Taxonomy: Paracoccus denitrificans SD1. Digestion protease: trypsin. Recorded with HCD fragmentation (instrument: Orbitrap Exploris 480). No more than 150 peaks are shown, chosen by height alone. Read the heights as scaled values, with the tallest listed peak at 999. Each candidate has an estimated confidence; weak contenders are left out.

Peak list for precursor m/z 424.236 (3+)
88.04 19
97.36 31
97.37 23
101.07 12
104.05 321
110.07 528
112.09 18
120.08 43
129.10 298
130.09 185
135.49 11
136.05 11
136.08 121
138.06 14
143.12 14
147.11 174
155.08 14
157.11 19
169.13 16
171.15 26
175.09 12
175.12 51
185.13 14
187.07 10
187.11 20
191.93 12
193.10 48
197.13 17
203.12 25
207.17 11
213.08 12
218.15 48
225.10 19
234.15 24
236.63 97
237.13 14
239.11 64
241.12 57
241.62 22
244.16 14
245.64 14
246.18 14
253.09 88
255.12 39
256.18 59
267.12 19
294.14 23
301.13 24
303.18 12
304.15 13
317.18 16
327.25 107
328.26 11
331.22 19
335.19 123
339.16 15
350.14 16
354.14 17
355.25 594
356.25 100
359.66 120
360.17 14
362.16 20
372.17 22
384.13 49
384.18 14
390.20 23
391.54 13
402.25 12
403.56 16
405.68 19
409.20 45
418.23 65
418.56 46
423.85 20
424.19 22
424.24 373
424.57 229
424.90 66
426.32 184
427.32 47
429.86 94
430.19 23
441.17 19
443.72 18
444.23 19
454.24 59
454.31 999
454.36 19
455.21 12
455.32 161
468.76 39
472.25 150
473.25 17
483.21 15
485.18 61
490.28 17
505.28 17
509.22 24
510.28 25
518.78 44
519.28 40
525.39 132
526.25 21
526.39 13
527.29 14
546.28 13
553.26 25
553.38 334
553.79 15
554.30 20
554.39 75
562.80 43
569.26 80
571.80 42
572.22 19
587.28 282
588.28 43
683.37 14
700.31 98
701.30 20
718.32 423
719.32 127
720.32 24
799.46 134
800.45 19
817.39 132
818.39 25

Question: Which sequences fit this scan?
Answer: RVVVVMDHTSK - 99%

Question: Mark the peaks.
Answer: [(147.11, "y1"), (234.15, "y2"), (335.19, "y3"), (472.25, "y4"), (236.63, "y4^2+"), (587.28, "y5"), (294.14, "y5^2+"), (718.32, "y6"), (359.66, "y6^2+"), (817.39, "y7"), (409.20, "y7^2+"), (256.18, "b2"), (355.25, "b3"), (454.31, "b4"), (553.38, "b5"), (468.76, "b8^2+"), (562.80, "b10^2+"), (129.10, "y1-18"), (130.09, "y1-17"), (317.18, "y3-18"), (454.24, "y4-18"), (569.26, "y5-18"), (700.31, "y6-18"), (701.30, "y6-17"), (120.08, "b2-17^2+"), (510.28, "b9-18^2+"), (553.79, "b10-18^2+"), (327.25, "a3"), (426.32, "a4"), (525.39, "a5"), (418.23, "parent-18^3+"), (424.24, "parent^3+"), (225.10, "internal DH-28"), (239.11, "internal HT"), (253.09, "internal DH"), (354.14, "internal DHT"), (384.13, "internal MDH"), (441.17, "internal DHTS"), (485.18, "internal MDHT"), (88.04, "imm(D)"), (104.05, "imm(M)"), (110.07, "imm(H)"), (112.09, "imm(R-17)"), (237.13, "y4^2+ iso1"), (356.25, "b3 iso1"), (360.17, "y6^2+ iso1"), (418.56, "parent-18^3+ iso1"), (424.57, "parent^3+ iso1"), (424.90, "parent^3+ iso2"), (427.32, "a4 iso1"), (455.32, "b4 iso1"), (473.25, "y4 iso1"), (526.39, "a5 iso1"), (554.39, "b5 iso1"), (588.28, "y5 iso1"), (719.32, "y6 iso1"), (720.32, "y6 iso2"), (818.39, "y7 iso1")]

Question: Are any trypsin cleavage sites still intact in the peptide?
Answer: 1, on the C-terminal side of R1.

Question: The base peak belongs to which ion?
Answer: It is b4 at m/z 454.31: the first 4 residues (RVVV), charge 1+.

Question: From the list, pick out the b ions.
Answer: b2, b3, b4, b5, b8 and b10.

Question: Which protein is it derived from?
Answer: Butyryl-CoA:acetate CoA transferase (Pden_4684, A1BB51), residues 143 to 153.